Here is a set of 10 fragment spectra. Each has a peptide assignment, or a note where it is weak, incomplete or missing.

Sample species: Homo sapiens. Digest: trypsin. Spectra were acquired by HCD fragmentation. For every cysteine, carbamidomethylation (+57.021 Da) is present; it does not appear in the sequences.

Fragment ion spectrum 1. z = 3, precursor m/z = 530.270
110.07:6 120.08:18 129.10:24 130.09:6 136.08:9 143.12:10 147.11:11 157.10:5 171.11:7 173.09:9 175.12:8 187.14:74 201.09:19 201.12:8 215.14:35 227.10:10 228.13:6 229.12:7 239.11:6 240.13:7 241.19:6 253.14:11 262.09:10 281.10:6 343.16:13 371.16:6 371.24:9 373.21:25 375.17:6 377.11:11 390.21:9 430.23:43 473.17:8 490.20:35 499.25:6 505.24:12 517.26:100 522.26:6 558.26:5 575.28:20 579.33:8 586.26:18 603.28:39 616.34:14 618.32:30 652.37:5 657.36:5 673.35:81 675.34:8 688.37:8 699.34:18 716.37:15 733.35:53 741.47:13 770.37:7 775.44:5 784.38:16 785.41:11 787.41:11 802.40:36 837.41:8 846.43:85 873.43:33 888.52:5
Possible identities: {"LDNM(+15.99)LLAEGVSGPEK": "99%"}
Mods: oxidation on M4 | Measured neutral mass: 1587.788 Da
Fragment ions:
147.11: y1
373.21: y3
430.23: y4
517.26: y5
616.34: y6
673.35: y7
802.40: y8
873.43: y9
229.12: b2
343.16: b3
490.20: b4
603.28: b5
716.37: b6
787.41: b7
129.10: y1-18
130.09: y1-17
499.25: y5-18
784.38: y8-18
473.17: b4-17
586.26: b5-17
652.37: b6-64
699.34: b6-17
770.37: b7-17
201.12: a2
575.28: a5
688.37: a6
157.10: int. GV
173.09: int. AE-28
201.09: int. AE
227.10: int. PE
262.09: int. NM(+15.99)
371.16: int. SGPE
375.17: int. NM(+15.99)L
377.11: int. DNM(+15.99)

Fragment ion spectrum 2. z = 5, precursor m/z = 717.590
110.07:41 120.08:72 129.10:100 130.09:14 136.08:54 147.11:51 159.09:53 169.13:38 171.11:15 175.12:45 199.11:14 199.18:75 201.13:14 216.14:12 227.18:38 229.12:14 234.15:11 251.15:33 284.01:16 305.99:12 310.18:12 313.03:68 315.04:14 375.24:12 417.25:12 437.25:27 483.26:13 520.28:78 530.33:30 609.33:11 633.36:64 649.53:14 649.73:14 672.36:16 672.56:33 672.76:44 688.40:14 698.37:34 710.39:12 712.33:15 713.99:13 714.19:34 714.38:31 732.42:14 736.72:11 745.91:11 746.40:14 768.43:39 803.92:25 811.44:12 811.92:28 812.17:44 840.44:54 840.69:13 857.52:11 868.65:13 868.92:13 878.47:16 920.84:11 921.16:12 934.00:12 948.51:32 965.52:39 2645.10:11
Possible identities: {"IILHNTMESLLERGEKLDDLVSKSEVLGTQSK as its M+1 isotope": "85%", "IILHN(+0.98)TMESLLERGEKLDDLVSKSEVLGTQSK": "5%"}
The extra dalton could be deamidation or an isotope peak.
Mods: none | Measured neutral mass: 3582.914 Da (M+1 peak)
Fragment ions for the leading candidate:
147.11: y1
234.15: y2
520.28: y5
633.36: y6
732.42: y7
948.51: y9
688.40: y13(2+)
745.91: y14(2+)
920.84: y25(3+)
227.18: b2
698.37: b18(3+)
736.72: b19(3+)
129.10: y1-18
130.09: y1-17
216.14: y2-18
199.18: a2
713.99: precursor-17(5+)
110.07: immonium H
714.19: precursor-17(5+) 13C

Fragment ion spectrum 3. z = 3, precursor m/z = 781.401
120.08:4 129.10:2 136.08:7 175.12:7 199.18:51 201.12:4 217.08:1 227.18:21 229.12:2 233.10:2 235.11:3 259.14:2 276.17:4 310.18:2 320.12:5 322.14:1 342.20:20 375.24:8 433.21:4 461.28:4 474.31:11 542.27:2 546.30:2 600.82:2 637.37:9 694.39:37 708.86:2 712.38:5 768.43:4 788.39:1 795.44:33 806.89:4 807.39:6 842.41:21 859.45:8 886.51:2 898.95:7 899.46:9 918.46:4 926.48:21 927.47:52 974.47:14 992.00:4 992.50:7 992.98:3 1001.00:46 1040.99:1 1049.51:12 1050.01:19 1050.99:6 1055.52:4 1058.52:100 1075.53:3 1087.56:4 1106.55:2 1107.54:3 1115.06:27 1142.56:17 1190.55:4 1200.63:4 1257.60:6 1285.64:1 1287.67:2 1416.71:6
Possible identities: {"ILDFGLARQADSEMTGYVVTR": "99%"}
Mods: none | Measured neutral mass: 2341.181 Da
Fragment ions:
175.12: y1
276.17: y2
375.24: y3
474.31: y4
637.37: y5
694.39: y6
795.44: y7
926.48: y8
1055.52: y9
1142.56: y10
1257.60: y11
806.89: y14(2+)
842.41: y15(2+)
898.95: y16(2+)
927.47: y17(2+)
1001.00: y18(2+)
1058.52: y19(2+)
1115.06: y20(2+)
227.18: b2
342.20: b3
546.30: b5
1200.63: b11
600.82: b11(2+)
1287.67: b12
1416.71: b13
708.86: b13(2+)
259.14: y2-17
918.46: y17-18(2+)
992.00: y18-18(2+)
992.50: y18-17(2+)
1049.51: y19-18(2+)
1050.01: y19-17(2+)
1106.55: y20-17(2+)
1075.53: b20-18(2+)
199.18: a2
201.12: int. VT
217.08: int. SE
229.12: int. LD
233.10: int. MT
320.12: int. DFG
322.14: int. TGY
433.21: int. LDFG
120.08: immonium F
136.08: immonium Y
807.39: y14(2+) 13C
899.46: y16(2+) 13C

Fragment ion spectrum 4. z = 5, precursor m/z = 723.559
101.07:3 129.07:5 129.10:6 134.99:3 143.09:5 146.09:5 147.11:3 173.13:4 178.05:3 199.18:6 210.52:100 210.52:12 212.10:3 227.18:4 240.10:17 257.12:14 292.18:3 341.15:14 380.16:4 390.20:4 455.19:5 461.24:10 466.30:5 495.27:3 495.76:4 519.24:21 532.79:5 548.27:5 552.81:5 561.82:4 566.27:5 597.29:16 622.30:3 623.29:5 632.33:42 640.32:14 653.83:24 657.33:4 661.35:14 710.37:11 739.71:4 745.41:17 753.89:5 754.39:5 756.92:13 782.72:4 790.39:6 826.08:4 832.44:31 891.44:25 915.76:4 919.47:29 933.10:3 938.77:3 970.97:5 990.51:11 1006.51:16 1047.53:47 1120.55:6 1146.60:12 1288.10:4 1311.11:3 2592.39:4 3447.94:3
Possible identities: {"EESKIDHLTNNRNDLISKEEQNSSSLLEENK": "90%"}
Mods: none | Measured neutral mass: 3612.759 Da
Fragment ions:
147.11: y1
390.20: y3
519.24: y4
632.33: y5
745.41: y6
832.44: y7
919.47: y8
1006.51: y9
1120.55: y10
129.10: y1-18
101.07: immonium Q

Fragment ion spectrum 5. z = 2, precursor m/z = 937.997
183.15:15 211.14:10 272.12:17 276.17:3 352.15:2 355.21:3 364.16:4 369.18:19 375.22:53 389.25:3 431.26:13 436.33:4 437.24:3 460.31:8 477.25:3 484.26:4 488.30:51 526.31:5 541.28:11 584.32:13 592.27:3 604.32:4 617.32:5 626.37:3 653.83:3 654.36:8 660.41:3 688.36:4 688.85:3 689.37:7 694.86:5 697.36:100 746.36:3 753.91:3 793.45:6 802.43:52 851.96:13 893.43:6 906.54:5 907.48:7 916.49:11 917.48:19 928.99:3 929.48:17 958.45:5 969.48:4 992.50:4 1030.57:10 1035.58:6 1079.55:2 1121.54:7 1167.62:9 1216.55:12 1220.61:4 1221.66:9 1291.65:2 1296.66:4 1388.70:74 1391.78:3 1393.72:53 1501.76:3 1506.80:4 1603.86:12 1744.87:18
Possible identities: {"(+43.01)-EVPIPEHIDIYHLTR": "90%"}
Mods: carbamylation on the N-terminus | Measured neutral mass: 1873.979 Da
Fragment ions:
276.17: y2
389.25: y3
526.31: y4
689.37: y5
917.48: y7
1030.57: y8
1167.62: y9
584.32: y9(2+)
1296.66: y10
1393.72: y11
697.36: y11(2+)
1506.80: y12
753.91: y12(2+)
1603.86: y13
802.43: y13(2+)
851.96: y14(2+)
272.12: b2
369.18: b3
688.36: y11-18(2+)
688.85: y11-17(2+)
928.99: precursor-18(2+)
929.48: precursor-17(2+)
183.15: int. PI-28
211.14: int. PI
364.16: int. PEH
437.24: int. PIPE
477.25: int. IPEH
592.27: int. PEHID

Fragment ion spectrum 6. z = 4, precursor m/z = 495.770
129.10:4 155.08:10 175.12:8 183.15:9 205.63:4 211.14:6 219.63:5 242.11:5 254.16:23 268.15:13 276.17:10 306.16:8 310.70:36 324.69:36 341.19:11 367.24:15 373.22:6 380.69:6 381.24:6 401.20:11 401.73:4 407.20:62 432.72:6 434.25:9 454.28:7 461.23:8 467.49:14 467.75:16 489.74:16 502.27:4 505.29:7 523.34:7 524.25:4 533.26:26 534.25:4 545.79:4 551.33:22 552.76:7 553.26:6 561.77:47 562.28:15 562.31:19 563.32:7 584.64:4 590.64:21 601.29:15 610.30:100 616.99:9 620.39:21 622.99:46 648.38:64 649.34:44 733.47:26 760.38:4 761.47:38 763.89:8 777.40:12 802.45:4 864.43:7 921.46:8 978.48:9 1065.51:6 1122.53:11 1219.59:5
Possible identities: {"LPSRPPLPGSGGSQSGAKMR": "90%"}
Mods: none | Measured neutral mass: 1979.051 Da
Fragment ions:
175.12: y1
306.16: y2
434.25: y3
505.29: y4
562.31: y5
649.34: y6
777.40: y7
864.43: y8
432.72: y8(2+)
921.46: y9
461.23: y9(2+)
978.48: y10
489.74: y10(2+)
1065.51: y11
533.26: y11(2+)
1122.53: y12
561.77: y12(2+)
1219.59: y13
610.30: y13(2+)
407.20: y13(3+)
763.89: y16(2+)
590.64: y18(3+)
622.99: y19(3+)
467.49: y19(4+)
211.14: b2
454.28: b4
551.33: b5
276.17: b5(2+)
648.38: b6
324.69: b6(2+)
761.47: b7
381.24: b7(2+)
760.38: y7-17
380.69: y7-17(2+)
524.25: y11-18(2+)
552.76: y12-18(2+)
553.26: y12-17(2+)
601.29: y13-18(2+)
183.15: a2
523.34: a5
620.39: a6
733.47: a7
155.08: int. PG
242.11: int. PGS
341.19: int. PSR
467.75: y19(4+) 13C

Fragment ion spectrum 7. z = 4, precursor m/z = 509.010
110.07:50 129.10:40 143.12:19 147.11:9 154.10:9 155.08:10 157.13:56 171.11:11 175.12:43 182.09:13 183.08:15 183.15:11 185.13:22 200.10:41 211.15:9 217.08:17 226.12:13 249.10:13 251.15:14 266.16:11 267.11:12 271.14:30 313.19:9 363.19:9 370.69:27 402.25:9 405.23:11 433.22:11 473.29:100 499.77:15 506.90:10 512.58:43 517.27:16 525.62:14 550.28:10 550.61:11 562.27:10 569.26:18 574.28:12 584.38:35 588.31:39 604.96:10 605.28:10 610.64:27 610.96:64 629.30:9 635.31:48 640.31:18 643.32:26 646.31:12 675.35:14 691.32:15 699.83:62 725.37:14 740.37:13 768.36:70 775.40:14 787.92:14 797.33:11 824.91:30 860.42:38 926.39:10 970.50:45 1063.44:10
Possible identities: {"LAQALHEMREQHDAQVR as its M+1 isotope": "90%"}
Mods: none | Measured neutral mass: 2032.011 Da (M+1 peak)
Fragment ions:
175.12: y1
402.25: y3
473.29: y4
588.31: y5
725.37: y6
363.19: y6(2+)
635.31: y10(2+)
699.83: y11(2+)
768.36: y12(2+)
512.58: y12(3+)
824.91: y13(2+)
550.28: y13(3+)
860.42: y14(2+)
640.31: y16(3+)
185.13: b2
313.19: b3
691.32: y11-17(2+)
517.27: b9-17(2+)
157.13: a2
200.10: int. AQ
249.10: int. HE-18
251.15: int. LH
267.11: int. HE
271.14: int. AQA
110.07: immonium H
550.61: y13(3+) 13C

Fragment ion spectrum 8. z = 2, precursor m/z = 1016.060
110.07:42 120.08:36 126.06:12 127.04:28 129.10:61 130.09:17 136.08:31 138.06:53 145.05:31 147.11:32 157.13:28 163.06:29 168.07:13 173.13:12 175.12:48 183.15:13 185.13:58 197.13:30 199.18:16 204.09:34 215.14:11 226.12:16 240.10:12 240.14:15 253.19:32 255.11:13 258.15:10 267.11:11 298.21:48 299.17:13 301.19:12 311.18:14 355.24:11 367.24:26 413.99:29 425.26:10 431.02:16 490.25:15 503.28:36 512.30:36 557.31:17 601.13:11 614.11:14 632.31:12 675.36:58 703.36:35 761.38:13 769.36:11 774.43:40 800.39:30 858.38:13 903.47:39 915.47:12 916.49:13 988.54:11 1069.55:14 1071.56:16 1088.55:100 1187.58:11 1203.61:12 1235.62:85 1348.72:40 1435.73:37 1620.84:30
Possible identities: {"LALIGQSLFGQEVYSHLR": "99%"}
Mods: none | Measured neutral mass: 2030.105 Da
Fragment ions:
175.12: y1
425.26: y3
512.30: y4
675.36: y5
774.43: y6
903.47: y7
1088.55: y9
1235.62: y10
1348.72: y11
1435.73: y12
1620.84: y14
185.13: b2
298.21: b3
157.13: a2
299.17: int. IGQ
355.24: int. ALIG
110.07: immonium H
120.08: immonium F
136.08: immonium Y

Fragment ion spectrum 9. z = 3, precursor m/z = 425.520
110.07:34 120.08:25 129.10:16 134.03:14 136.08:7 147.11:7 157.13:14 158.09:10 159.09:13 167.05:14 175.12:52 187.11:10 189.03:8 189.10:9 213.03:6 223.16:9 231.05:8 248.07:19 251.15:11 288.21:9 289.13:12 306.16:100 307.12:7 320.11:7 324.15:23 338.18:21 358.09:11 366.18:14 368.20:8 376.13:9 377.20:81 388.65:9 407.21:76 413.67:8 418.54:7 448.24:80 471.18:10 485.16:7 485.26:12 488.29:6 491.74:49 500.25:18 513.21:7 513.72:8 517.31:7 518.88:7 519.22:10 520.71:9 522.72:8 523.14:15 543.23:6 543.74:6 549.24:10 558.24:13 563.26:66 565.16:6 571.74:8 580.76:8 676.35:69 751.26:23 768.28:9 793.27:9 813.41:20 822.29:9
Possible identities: {"N(+0.98)CWHLDAAMR": "95%"}
Mods: deamidation on N1 | Measured neutral mass: 1273.538 Da
Fragment ions:
175.12: y1
306.16: y2
377.20: y3
189.10: y3(2+)
448.24: y4
563.26: y5
676.35: y6
813.41: y7
407.21: y7(2+)
500.25: y8(2+)
158.09: y1-17
289.13: y2-17
491.74: y8-17(2+)
248.07: a2
223.16: int. HL-28
251.15: int. HL
324.15: int. WH
366.18: int. HLD
110.07: immonium H
159.09: immonium W

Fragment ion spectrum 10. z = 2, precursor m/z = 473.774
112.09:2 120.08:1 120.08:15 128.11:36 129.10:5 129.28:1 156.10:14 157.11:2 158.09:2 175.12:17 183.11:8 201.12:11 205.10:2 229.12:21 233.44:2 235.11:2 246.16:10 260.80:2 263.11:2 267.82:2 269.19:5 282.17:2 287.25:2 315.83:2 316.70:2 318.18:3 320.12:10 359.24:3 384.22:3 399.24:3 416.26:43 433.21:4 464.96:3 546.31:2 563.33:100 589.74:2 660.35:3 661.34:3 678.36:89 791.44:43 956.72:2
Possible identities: {"(+42.01)-ILDFGLAR": "40%", "(+42.01)-LIDFGLAR": "40%", "(+42.01)-IIDFGLAR": "15%"}
Leucine and isoleucine cannot be told apart here.
Measured neutral mass: 945.533 Da
Fragment ions for the leading candidate:
175.12: y1
246.16: y2
359.24: y3
416.26: y4
563.33: y5
282.17: y5(2+)
678.36: y6
791.44: y7
156.10: b1
269.19: b2
384.22: b3
157.11: y1-18
158.09: y1-17
399.24: y4-17
546.31: y5-17
660.35: y6-18
661.34: y6-17
128.11: a1
205.10: int. FG
235.11: int. DF-28
263.11: int. DF
318.18: int. FGL
320.12: int. DFG
433.21: int. LDFG
112.09: immonium R-17
120.08: immonium F